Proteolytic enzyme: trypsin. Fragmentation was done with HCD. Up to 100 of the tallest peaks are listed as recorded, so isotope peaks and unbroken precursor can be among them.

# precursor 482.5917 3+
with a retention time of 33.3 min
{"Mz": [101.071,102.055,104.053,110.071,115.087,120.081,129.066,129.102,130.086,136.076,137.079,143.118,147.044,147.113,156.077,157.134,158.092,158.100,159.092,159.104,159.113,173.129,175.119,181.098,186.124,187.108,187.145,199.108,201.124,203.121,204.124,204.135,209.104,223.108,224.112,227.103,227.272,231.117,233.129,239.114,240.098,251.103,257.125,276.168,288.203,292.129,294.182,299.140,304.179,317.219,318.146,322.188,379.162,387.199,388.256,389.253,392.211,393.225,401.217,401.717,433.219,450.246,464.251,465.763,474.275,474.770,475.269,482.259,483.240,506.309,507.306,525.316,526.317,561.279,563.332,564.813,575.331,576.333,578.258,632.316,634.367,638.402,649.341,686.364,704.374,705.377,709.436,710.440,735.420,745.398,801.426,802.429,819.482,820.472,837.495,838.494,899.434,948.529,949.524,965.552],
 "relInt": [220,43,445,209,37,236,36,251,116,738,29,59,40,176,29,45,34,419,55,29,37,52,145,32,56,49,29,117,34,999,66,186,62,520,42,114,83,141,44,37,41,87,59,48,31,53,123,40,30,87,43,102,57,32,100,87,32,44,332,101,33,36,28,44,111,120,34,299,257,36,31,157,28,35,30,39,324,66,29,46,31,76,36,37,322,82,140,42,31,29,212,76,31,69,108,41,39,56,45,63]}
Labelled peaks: 147.11 -> y1 +K, 204.14 -> y2 +G, 317.22 -> y3 +I, 159.11 -> y3++, 388.26 -> y4 +A, 525.32 -> y5 +H, 638.40 -> y6 +I, 709.44 -> y7 +A, 837.50 -> y8 +Q, 965.55 -> y9 +Q, 564.81 -> y10++ +Y, 231.12 -> b2 +MV, 318.15 -> b3 +S, 129.10 -> y1-H2O, 130.09 -> y1-NH3, 186.12 -> y2-H2O, 187.11 -> y2-NH3, 820.47 -> y8-NH3, 948.53 -> y9-NH3, 474.77 -> y9-NH3++, 203.12 -> a2, 209.10 -> int(HA), 223.11 -> int(SY-CO), 251.10 -> int(SY), 257.13 -> int(QQ), 292.13 -> int(YQ), 322.19 -> int(AIH), 379.16 -> int(SYQ), 393.23 -> int(AIHA), 450.25 -> int(QAIH), 101.07 -> Q immonium, 104.05 -> M immonium, 110.07 -> H immonium, 136.08 -> Y immonium, 137.08 -> Y immonium isotope, 204.12 -> a2 isotope, 224.11 -> int(SY-CO) isotope, 475.27 -> y9-NH3++ isotope, 526.32 -> y5 isotope, 710.44 -> y7 isotope, 838.49 -> y8 isotope, 949.52 -> y9-NH3 isotope
Peptide call: MVSYQQAIHAIGK
Estimated probability: 99%
Runners-up: none found
Modified residues: none
Monoisotopic mass: 1444.7497 Da
Error: +2.5 ppm
Share of listed intensity explained: 55%
Backbone bonds with an ion: 11 of 12
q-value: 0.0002
Measured neutral mass: 1444.753 Da
Specificity: one end was not made by the enzyme
Stretches of unproven order: M1-V2